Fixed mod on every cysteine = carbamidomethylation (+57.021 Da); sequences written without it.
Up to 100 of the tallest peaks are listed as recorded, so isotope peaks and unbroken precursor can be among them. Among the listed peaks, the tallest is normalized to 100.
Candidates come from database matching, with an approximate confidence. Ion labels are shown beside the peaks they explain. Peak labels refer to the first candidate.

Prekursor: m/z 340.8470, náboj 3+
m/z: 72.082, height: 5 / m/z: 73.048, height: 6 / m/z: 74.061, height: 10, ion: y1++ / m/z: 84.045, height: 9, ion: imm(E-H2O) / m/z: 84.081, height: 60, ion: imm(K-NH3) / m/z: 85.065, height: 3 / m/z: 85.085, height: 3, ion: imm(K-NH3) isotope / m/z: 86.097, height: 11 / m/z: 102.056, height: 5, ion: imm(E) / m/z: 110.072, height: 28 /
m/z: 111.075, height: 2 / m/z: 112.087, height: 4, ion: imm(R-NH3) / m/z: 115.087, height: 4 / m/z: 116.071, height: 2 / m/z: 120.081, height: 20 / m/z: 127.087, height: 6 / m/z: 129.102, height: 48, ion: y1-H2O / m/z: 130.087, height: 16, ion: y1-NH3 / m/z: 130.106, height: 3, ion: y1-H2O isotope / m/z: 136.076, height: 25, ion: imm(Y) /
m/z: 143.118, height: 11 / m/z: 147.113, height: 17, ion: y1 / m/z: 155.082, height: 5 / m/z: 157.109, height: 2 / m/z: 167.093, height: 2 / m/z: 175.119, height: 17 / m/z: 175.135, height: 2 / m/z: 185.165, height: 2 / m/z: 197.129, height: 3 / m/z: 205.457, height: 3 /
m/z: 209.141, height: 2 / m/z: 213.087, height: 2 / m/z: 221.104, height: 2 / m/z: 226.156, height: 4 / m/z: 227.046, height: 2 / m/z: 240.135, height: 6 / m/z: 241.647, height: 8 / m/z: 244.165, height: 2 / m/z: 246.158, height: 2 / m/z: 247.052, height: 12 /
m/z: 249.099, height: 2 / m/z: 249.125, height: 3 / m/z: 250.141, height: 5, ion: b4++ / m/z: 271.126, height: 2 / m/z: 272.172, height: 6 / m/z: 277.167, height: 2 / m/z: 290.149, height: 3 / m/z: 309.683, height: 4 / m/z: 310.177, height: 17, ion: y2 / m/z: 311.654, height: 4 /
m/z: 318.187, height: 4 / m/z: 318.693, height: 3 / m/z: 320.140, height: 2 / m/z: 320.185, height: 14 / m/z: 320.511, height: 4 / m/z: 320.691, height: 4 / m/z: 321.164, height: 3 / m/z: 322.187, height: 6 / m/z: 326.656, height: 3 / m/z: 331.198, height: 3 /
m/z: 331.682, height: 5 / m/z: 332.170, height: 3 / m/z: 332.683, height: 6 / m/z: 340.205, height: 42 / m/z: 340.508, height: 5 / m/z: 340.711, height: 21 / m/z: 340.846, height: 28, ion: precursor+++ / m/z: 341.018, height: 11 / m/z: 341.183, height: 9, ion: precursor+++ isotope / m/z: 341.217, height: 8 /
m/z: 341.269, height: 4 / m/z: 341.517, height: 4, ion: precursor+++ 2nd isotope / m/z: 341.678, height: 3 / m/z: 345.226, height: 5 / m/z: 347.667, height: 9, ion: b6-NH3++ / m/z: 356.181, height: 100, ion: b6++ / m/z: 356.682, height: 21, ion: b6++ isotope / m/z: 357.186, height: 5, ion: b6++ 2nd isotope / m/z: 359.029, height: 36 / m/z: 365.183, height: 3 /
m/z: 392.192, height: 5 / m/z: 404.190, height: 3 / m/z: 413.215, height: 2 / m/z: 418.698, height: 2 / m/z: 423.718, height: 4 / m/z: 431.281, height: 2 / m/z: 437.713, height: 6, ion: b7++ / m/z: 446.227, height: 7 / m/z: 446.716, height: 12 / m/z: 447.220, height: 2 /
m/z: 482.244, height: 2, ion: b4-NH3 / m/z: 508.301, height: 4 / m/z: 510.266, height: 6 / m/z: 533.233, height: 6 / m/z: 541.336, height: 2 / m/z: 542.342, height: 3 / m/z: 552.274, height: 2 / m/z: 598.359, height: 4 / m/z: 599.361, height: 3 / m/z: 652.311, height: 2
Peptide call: RGERPDYK - very likely, 85%
PTMs: none
Formula: C43H69N15O14
Precursor error: +4.2 ppm
Intensity explained: 46%
Protein match: Serine/arginine repetitive matrix protein 2 (SRRM2, Q9UQ35)
Organism: Homo sapiens

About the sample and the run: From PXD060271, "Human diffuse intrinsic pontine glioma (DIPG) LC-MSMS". The biological material was derived from Homo sapiens. The digesting enzyme was trypsin. Acquisition details: instrument Q Exactive HF, fragmentation HCD.